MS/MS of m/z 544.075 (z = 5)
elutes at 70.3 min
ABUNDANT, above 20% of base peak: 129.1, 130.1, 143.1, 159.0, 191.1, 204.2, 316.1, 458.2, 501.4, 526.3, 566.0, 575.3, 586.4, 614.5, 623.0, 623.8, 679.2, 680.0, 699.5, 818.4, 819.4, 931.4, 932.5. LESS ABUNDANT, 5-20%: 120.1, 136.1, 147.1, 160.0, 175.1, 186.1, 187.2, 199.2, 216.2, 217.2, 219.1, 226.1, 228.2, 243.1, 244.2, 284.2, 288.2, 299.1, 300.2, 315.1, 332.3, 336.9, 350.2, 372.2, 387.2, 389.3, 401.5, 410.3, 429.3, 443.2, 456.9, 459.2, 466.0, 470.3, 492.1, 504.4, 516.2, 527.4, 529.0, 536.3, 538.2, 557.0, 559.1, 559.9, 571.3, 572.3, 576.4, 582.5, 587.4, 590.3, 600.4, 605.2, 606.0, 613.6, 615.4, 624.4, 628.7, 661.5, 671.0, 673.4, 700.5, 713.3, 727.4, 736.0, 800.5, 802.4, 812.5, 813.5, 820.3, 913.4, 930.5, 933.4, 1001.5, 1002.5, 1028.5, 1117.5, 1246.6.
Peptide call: DLSGNLWERSSGDGEELERLTKPK (strong)
Molecular formula: C115H186N34O42
Backbone bonds with an ion: 8 of 23
From protein: UDP-sugar transporter protein SLC35A5 (SLC35A5, Q9BS91)
Location: 392-415
Species: Homo sapiens
Residues the ladder does not order: D1-S3, G4-L6, W7-R9, S10-E15, E16-R19, L20-T21
Annotation: 147.1 y1, 244.2 y2, 372.2 y3, 586.4 y5, 316.1 b3, 600.4 b6, 536.3 b9++, 802.4 b15++, 129.1 y1-H2O, 226.1 y2-H2O, 470.3 b5-NH3, 288.2 a3, 159.0 W immonium

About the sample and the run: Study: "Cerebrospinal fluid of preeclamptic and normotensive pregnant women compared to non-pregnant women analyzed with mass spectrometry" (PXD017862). Species: Homo sapiens. Conditions of this sample: material: cerebrospinal fluid; clinical group: preeclampsia. Enzyme: trypsin. Acquisition instrument: Orbitrap Fusion Lumos. Expect fragment mass errors of up to 0.5 m/z.